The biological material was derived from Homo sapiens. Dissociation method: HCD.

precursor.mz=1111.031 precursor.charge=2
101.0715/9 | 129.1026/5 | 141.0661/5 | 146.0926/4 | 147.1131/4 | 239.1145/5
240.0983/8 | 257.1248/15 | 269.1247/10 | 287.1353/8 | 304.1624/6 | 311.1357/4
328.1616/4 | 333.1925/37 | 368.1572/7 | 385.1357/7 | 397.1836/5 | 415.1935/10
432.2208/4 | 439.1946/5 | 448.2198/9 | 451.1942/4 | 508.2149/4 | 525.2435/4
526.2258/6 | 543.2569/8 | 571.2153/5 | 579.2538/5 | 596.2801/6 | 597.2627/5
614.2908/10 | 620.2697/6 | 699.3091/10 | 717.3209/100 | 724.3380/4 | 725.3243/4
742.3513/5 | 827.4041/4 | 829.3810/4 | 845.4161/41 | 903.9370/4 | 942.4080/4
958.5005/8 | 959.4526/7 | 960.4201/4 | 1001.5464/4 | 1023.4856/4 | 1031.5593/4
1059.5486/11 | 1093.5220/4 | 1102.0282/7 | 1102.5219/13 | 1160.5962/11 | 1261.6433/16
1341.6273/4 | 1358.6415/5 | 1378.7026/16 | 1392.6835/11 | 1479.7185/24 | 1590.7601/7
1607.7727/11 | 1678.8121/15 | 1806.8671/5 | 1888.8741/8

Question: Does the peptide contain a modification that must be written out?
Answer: The answer is no.

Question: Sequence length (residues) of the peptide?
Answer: Its length is 20 residues.

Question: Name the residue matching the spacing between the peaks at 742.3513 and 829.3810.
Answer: The observed gap, 87.0297, agrees with the residue mass of serine (S), 87.0320.

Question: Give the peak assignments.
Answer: 147.1131 [y1 +K], 333.1925 [y2 +W], 448.2198 [y3 +D], 620.2697 [y5 +GD], 717.3209 [y6 +P], 845.4161 [y7 +K], 958.5005 [y8 +I], 1059.5486 [y9 +T], 1160.5962 [y10 +T], 1261.6433 [y11 +T], 1392.6835 [y12 +M], 1479.7185 [y13 +S], 1607.7727 [y14 +Q], 1678.8121 [y15 +A], 1806.8671 [y16 +Q], 903.9370 [y16 2+], 287.1353 [b3 +GTQ], 415.1935 [b4 +Q], 543.2569 [b5 +Q], 614.2908 [b6 +A], 742.3513 [b7 +Q], 829.3810 [b8 +S], 960.4201 [b9 +M], 1888.8741 [b18], 129.1026 [y1-H2O], 699.3091 [y6-H2O], 827.4041 [y7-H2O], 1590.7601 [y14-NH3], 959.4526 [y17-NH3 2+], 1023.4856 [y18-NH3 2+], 141.0661 [b2-H2O], 269.1247 [b3-H2O], 397.1836 [b4-H2O], 525.2435 [b5-H2O], 526.2258 [b5-NH3], 596.2801 [b6-H2O], 597.2627 [b6-NH3], 724.3380 [b7-H2O], 725.3243 [b7-NH3], 942.4080 [b9-H2O], 1358.6415 [b13-H2O], 1102.0282 [precursor-H2O 2+], 1102.5219 [precursor-NH3 2+], 257.1248 [internal QQ], 328.1616 [internal QQA], 385.1357 [internal PGDD], 571.2153 [internal PGDDW], 101.0715 [imm(Q)]

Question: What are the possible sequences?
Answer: GTQQQAQSMTTTIKPGDDWK (prob. 0.99)

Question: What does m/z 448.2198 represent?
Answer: At m/z 448.2198 the ion is y3, which denotes the last 3 residues (DWK), charge 1+.

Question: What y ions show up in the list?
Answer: y1, y2, y3, y5, y6, y7, y8, y9, y10, y11, y12, y13, y14, y15 and y16.

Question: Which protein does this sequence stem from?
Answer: Probable ATP-dependent RNA helicase DDX6 (DDX6, P26196), residues 54 to 73.

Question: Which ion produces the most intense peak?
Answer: The peak at m/z 717.3209 belongs to y6, i.e. the last 6 residues (PGDDWK), charge 1+.